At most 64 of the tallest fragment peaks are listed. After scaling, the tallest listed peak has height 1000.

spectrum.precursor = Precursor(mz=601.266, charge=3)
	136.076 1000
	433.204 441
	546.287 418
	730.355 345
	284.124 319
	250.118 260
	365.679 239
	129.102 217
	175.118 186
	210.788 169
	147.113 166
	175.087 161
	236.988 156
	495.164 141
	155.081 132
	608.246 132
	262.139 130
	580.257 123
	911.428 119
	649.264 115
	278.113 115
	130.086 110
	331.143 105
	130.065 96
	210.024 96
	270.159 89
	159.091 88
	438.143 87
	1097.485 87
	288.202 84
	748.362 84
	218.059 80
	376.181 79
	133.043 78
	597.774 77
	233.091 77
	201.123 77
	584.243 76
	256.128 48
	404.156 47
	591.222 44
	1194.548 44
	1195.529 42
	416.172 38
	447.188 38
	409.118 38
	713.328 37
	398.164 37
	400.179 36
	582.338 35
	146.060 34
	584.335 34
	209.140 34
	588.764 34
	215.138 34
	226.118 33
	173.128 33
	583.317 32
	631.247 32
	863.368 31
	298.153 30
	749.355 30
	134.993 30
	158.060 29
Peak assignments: 147.113 is y_1 +K, 262.139 is y_2 +D, 376.181 is y_3 +N, 433.204 is y_4 +G, 546.287 is y_5 +L, 748.362 is y_6 +W[+15.9949], 911.428 is y_7 +Y, 1097.485 is y_9 +GE, 1194.548 is y_10 +P, 597.774 is y_10(2+), 278.113 is b_2 +NY, 438.143 is b_3 +C[+57.0215], 495.164 is b_4 +G, 608.246 is b_5 +L, 129.102 is y_1-H2O, 130.086 is y_1-NH3, 730.355 is y_6-H2O, 365.679 is y_6-H2O(2+), 588.764 is y_10-H2O(2+), 591.222 is b_5-NH3, 250.118 is a_2, 580.257 is a_5, 155.081 is int(PG), 218.059 is int(C[+57.0215]G), 284.124 is int(PGE), 331.143 is int(C[+57.0215]GL), 400.179 is int(LGND), 447.188 is int(PGEY), 649.264 is int(PGEYW[+15.9949]), 133.043 is Imm-C(cam), 136.076 is Imm-Y, 159.091 is Imm-W
Interpretation: NYC[+57.0215]GLPGEYW[+15.9949]LGNDK (90%)
Mods: carbamidomethylation on C3 and oxidation on W10; Formula: C80H112N20O26S; Theoretical neutral mass: 1800.7777 Da; Explained intensity: 73%; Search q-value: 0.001; Taxon: Homo sapiens; Stretches of unproven order: N1-Y2, G7-E8

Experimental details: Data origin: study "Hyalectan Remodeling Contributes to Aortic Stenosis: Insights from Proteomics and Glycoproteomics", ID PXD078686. The biological source of the sample is Homo sapiens. The protease used was trypsin. Recorded with HCD fragmentation (instrument: Q Exactive HF).